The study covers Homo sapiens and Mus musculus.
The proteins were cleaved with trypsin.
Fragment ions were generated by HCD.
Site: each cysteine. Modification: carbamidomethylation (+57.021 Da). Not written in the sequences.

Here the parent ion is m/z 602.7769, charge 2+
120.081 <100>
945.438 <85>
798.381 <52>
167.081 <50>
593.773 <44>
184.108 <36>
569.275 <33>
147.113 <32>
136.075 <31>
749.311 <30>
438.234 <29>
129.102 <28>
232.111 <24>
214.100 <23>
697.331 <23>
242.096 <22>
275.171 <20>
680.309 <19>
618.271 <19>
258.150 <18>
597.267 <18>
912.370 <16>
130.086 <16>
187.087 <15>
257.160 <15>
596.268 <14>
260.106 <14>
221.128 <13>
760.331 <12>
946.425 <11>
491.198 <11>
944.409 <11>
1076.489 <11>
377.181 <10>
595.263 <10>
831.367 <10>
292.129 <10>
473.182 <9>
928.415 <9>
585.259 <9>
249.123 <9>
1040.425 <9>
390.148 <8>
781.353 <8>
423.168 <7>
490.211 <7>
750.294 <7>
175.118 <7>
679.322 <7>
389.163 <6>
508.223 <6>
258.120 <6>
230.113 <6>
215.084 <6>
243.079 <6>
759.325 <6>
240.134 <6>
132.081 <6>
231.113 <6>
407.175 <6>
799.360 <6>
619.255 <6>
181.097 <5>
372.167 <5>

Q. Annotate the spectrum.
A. {"120.081": "imm. F", "129.102": "y(1)-H2O", "130.086": "y(1)-NH3", "136.075": "imm. Y", "147.113": "y(1)", "221.128": "internal FT-CO", "230.113": "internal TQ", "231.113": "internal FT-H2O", "232.111": "a(2)", "242.096": "b(2)-H2O", "243.079": "b(2)-NH3", "249.123": "internal FT", "257.160": "y(2)-H2O", "260.106": "b(2)", "275.171": "y(2)", "292.129": "internal YQ", "377.181": "internal FTQ", "389.163": "b(3)-H2O", "390.148": "b(3)-NH3", "407.175": "b(3)", "423.168": "internal QMY", "438.234": "y(3)", "490.211": "b(4)-H2O", "491.198": "b(4)-NH3", "508.223": "b(4)", "569.275": "y(4)", "593.773": "prec-H2O++", "618.271": "b(5)-H2O", "619.255": "b(5)-NH3", "680.309": "y(5)-NH3", "697.331": "y(5)", "749.311": "b(6)-H2O", "750.294": "b(6)-NH3", "781.353": "y(6)-NH3", "798.381": "y(6)", "912.370": "b(7)-H2O", "928.415": "y(7)-NH3", "1040.425": "b(8)-H2O", "1076.489": "y(8)"}

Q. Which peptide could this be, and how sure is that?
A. QMFTQMYQK (confident)

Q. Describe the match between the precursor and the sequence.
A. We calculate m/z 602.7781, so the error is -2.0 ppm.

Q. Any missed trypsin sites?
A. Missed cleavages: none.

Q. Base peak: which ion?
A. The signal at m/z 120.081 corresponds to imm. F, namely the immonium ion of phenylalanine.